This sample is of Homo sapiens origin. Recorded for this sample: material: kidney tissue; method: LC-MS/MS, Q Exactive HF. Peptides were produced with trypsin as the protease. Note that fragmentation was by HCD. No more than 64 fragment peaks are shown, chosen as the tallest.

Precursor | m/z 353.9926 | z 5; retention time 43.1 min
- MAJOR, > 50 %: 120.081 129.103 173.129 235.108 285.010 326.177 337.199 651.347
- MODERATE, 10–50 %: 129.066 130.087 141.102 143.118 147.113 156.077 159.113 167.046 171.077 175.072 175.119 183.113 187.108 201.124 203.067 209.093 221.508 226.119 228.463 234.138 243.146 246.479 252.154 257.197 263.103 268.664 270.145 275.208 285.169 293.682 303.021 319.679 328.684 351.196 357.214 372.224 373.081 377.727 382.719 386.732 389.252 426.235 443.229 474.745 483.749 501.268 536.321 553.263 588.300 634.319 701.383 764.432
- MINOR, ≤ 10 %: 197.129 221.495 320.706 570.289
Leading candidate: KKDEISVDSLDFNKK (very likely)
Calculated mass: 1764.9258 Da
Precursor mass error: +0.5 ppm
Source protein: Serine/threonine-protein phosphatase 2A 55 kDa regulatory subunit B alpha isoform (PPP2R2A, P63151)
Location: 404-418
Measured neutral mass: 1764.927 Da
Stretches of unproven order: I5-S6
Fragment ions: y1 +K = 147.113, y2 +K = 275.208, y3 +N = 389.252, y4 +F = 536.321, y4 2+ = 268.664, y5 +D = 651.347, y5 2+ = 326.177, y6 +L = 764.432, y6 2+ = 382.719, y7 2+ +S = 426.235, y8 2+ +D = 483.749, b2 +KK = 257.197, b2 2+ = 129.103, b3 +D = 372.224, b4 +E = 501.268, b6 +IS = 701.383, b6 2+ = 351.196, y1-NH3 = 130.087, y5-NH3 = 634.319, y8-H2O 2+ = 474.745, immonium F = 120.081